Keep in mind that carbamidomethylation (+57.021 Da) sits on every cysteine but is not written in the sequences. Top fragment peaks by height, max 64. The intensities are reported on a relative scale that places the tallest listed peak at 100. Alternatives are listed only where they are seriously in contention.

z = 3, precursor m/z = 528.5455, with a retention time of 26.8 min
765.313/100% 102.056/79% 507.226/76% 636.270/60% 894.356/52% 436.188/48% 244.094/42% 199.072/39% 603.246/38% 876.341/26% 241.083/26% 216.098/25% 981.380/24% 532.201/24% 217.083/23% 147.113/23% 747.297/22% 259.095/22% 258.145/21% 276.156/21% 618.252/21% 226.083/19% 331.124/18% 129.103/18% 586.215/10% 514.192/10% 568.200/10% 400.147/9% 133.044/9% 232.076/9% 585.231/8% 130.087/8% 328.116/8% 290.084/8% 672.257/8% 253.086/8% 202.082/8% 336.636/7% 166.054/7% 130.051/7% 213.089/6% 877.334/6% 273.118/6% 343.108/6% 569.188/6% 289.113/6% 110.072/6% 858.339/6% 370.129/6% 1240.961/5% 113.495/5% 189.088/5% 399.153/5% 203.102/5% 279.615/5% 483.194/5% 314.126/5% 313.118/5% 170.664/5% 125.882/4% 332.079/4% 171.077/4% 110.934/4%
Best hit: NESSNASEEEACEK
Chance of being right: 0.98
Modifications: only the fixed ones; Formula: C59H94N18O31S; Monoisotopic mass: 1582.6053 Da; Error: +5.9 ppm; Explained intensity: 88%; Species: Homo sapiens; Observed mass: 1582.615 Da
Ion assignments: 147.113 is y1; 276.156 is y2; 436.188 is y3; 507.226 is y4; 636.270 is y5; 765.313 is y6; 894.356 is y7; 981.380 is y8; 244.094 is b2; 331.124 is b3; 532.201 is b5; 603.246 is b6; 129.103 is y1-H2O; 130.087 is y1-NH3; 258.145 is y2-H2O; 618.252 is y5-H2O; 747.297 is y6-H2O; 876.341 is y7-H2O; 877.334 is y7-NH3; 226.083 is b2-H2O; 313.118 is b3-H2O; 400.147 is b4-H2O; 514.192 is b5-H2O; 585.231 is b6-H2O; 586.215 is b6-NH3; 672.257 is b7-H2O; 216.098 is a2; 189.088 is int. ES-CO; 199.072 is int. ES-H2O; 202.082 is int. SN; 217.083 is int. ES; 232.076 is int. AC; 241.083 is int. EE-H2O; 259.095 is int. EE; 273.118 is int. SNA; 289.113 is int. SSN; 290.084 is int. CE; 102.056 is immonium E; 133.044 is immonium C(cam)

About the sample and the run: Sample organism: Homo sapiens. Experimental condition: material: colorectal tissue, microdissected cells (FFPE); clinical group: adenoma. The sample was digested using trypsin. Fragmentation used: HCD.